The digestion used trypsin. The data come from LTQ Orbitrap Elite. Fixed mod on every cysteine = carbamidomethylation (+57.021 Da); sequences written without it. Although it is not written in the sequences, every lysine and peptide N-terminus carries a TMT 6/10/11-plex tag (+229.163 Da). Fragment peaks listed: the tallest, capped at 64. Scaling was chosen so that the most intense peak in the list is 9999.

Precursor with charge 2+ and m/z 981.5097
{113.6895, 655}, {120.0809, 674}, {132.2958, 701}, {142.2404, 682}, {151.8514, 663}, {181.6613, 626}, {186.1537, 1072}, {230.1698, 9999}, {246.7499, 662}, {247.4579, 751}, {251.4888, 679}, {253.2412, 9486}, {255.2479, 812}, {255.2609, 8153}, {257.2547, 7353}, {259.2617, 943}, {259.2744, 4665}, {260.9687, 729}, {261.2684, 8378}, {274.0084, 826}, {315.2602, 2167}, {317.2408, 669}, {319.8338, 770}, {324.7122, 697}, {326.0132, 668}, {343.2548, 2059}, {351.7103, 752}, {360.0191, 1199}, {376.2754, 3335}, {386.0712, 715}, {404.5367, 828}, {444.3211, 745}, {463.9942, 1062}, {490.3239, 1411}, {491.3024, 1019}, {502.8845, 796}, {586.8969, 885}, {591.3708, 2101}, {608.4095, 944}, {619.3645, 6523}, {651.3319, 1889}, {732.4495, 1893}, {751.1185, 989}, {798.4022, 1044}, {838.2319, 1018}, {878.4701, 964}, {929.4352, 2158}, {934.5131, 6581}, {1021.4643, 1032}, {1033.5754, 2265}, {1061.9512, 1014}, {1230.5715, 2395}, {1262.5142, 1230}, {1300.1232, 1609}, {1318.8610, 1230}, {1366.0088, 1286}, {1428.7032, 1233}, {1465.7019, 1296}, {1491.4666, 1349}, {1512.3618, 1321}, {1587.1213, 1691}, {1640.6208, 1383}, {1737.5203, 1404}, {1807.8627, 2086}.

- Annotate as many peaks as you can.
  376.2754: y1 +K | 491.3024: y2 +D | 651.3319: y3 +C | 798.4022: y4 +F | 929.4352: y5 +M | 1230.5715: y8 +SDV | 343.2548: b1 +L | 490.3239: b2 +F | 619.3645: b3 +E | 732.4495: b4 +I | 934.5131: b6 +SD | 1033.5754: b7 +V | 315.2602: a1 | 591.3708: a3 | 120.0809: F immonium | 230.1698: tag ion

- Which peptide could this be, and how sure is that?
  LFEISDVMFCDK 0.99

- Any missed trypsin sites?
  None.

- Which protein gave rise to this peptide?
  Phenylalanyl-tRNA synthetase beta chain (MGAL_10B012203, A0A8B6DZJ3), residues 194 to 205.